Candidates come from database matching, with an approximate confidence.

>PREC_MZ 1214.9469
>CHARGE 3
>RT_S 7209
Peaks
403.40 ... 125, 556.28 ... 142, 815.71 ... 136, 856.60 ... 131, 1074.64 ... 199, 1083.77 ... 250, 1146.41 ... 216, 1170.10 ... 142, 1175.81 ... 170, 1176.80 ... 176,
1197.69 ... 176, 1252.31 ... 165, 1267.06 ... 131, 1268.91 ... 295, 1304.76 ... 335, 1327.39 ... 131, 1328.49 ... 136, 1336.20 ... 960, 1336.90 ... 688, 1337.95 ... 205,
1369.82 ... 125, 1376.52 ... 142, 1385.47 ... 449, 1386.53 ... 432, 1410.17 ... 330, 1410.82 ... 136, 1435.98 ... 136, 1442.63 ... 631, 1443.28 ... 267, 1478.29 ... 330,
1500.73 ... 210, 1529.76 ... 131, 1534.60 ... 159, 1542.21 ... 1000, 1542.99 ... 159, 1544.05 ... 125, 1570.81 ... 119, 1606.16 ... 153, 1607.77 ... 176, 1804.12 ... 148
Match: FGLDGAEALVPAVIALM[Oxidation]QEASDLGVTSFVQGMPHR
Assignment confidence: 0.30
Could also be: FGLDGAEALVPAVIALMQEASDLGVTSFVQGM[Oxidation]PHR (prob. 0.25); anything else (prob. 0.45)
Neutral mass: 3641.819 Da
Marked peaks, assuming the first: 1336.90 is b27(2+) | 1385.47 is y26(2+) | 1410.17 is b28(2+) | 1542.21 is y29(2+) | 1606.16 is y31(2+)

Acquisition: Sample source (organism): Trypanosoma brucei brucei TREU927. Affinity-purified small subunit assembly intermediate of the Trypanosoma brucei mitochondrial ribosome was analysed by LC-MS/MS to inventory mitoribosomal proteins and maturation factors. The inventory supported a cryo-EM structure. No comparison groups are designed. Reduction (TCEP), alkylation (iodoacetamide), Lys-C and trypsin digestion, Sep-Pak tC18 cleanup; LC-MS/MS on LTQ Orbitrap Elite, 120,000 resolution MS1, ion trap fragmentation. Recorded for this sample: strain: TREU927; material: affinity-purified mitoribosomal small subunit assembly intermediate. Protease used: trypsin. Instrument = LTQ Orbitrap Elite. Fragments were measured at unit resolution, so match them within 0.5 m/z.